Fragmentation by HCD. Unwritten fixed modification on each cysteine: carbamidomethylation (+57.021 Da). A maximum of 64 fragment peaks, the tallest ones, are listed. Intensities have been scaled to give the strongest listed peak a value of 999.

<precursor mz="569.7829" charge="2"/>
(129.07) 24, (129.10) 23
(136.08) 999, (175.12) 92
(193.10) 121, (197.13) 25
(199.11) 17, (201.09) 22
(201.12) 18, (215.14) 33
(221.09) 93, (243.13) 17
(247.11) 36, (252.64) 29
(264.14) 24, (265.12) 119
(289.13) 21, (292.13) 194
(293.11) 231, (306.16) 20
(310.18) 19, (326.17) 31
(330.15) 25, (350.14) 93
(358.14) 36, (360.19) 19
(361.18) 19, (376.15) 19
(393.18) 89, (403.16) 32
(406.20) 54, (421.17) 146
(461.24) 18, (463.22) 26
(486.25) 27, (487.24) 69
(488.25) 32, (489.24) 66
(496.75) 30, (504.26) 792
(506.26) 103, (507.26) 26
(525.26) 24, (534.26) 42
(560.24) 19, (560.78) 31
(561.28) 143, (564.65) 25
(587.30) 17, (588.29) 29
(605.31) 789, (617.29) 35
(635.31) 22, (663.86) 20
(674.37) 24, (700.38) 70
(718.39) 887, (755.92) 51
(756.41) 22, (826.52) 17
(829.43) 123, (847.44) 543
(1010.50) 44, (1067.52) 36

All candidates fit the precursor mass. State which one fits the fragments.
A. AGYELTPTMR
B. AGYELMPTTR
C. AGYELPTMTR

Which one? A, AGYELTPTMR.

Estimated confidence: 99%
What each peak is: {"b2": 129.07, "imm Y": 136.08, "y1": 175.12, "int GY-28": 193.10, "int LT-18": 197.13, "int TP": 199.11, "int LT": 215.14, "int GY": 221.09, "int EL": 243.13, "a3": 264.14, "int YE-28": 265.12, "y2-17": 289.13, "b3": 292.13, "int YE": 293.11, "y2": 306.16, "int PTM": 330.15, "int GYE": 350.14, "a4": 393.18, "b4-18": 403.16, "b4": 421.17, "int GYEL": 463.22, "y4-18": 486.25, "y4-17": 487.24, "y8-18^2": 496.75, "y4": 504.26, "a5": 506.26, "y9-18^2": 525.26, "b5": 534.26, "precursor-18^2": 560.78, "y5-18": 587.30, "y5-17": 588.29, "y5": 605.31, "b6-18": 617.29, "b6": 635.31, "y6-18": 700.38, "y6": 718.39, "y7-18": 829.43, "y7": 847.44, "y8": 1010.50, "y9": 1067.52}